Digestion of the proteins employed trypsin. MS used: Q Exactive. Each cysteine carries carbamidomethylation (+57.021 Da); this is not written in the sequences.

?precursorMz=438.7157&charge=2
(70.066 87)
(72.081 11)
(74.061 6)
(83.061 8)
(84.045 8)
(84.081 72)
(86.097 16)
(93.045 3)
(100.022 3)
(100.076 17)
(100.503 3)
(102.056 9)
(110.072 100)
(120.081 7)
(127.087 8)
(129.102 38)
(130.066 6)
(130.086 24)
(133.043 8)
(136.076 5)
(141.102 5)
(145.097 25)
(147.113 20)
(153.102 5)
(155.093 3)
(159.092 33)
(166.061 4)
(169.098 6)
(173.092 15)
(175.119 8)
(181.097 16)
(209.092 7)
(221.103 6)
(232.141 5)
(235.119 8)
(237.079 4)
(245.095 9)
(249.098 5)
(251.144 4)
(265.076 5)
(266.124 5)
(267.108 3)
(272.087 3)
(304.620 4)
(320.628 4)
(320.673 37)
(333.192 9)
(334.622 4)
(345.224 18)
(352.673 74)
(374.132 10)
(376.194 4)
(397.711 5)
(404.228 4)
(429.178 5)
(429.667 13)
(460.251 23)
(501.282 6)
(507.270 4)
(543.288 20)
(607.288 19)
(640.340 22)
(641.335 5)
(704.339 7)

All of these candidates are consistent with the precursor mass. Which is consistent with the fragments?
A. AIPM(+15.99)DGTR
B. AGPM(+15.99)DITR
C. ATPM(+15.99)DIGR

Option C.

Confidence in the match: 0.99
Peak identities: {"70.066": "immonium P", "352.673": "y6++", "320.673": "y6-CH4SO++", "145.097": "a2", "460.251": "y4", "640.340": "y6-CH4SO", "543.288": "y5-CH4SO", "607.288": "y5", "345.224": "y3", "86.097": "immonium L/I", "173.092": "b2", "175.119": "y1", "704.339": "y6", "74.061": "immonium T", "232.141": "y2"}